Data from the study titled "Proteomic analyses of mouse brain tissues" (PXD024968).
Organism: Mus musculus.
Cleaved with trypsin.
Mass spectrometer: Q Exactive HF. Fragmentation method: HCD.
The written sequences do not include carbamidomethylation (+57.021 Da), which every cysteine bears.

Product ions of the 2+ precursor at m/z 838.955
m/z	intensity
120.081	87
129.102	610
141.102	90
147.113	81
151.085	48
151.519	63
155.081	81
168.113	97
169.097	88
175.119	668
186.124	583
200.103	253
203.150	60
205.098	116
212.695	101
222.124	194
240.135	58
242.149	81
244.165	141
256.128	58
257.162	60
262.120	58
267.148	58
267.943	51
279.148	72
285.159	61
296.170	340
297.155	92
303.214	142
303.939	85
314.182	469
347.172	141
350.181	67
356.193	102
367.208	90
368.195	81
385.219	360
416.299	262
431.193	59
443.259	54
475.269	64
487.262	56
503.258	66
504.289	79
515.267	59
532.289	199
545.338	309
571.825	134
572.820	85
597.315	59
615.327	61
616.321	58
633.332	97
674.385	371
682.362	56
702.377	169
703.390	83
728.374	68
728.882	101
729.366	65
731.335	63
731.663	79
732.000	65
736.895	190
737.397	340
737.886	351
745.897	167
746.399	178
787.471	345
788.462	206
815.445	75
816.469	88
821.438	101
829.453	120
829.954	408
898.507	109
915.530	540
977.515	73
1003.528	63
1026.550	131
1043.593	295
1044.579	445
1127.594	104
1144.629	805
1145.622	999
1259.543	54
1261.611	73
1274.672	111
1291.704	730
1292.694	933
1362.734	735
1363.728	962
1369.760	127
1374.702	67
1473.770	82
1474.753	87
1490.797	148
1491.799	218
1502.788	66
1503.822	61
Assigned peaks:
mz,ion
175.119,y1
303.214,y2
416.299,y3
545.338,y4
674.385,y5
787.471,y6
915.530,y7
1044.579,y8
1145.622,y9
1292.694,y10
1363.728,y11
682.362,y11^2
1491.799,y12
746.399,y12^2
186.124,b2
314.182,b3
385.219,b4
532.289,b5
633.332,b6
1003.528,b9
1261.611,b11
1374.702,b12
1502.788,b13
898.507,y7-NH3
1026.550,y8-H2O
1127.594,y9-H2O
1274.672,y10-H2O
1473.770,y12-H2O
1474.753,y12-NH3
737.397,y12-H2O^2
737.886,y12-NH3^2
168.113,b2-H2O
169.097,b2-NH3
296.170,b3-H2O
297.155,b3-NH3
367.208,b4-H2O
368.195,b4-NH3
515.267,b5-NH3
615.327,b6-H2O
616.321,b6-NH3
829.954,prec-H2O^2
200.103,int QA
242.149,int QI
257.162,int KQ
347.172,int QAF
475.269,int KQAF
120.081,imm(F)
Leading candidate: GKQAFTQ(+0.98)QIEELKR
Chance of being right: 95%
Competing matches: none
Molecular formula: C73H121N21O24 | Explained intensity: 61% | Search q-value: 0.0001 | Neutral mass: 1675.895 Da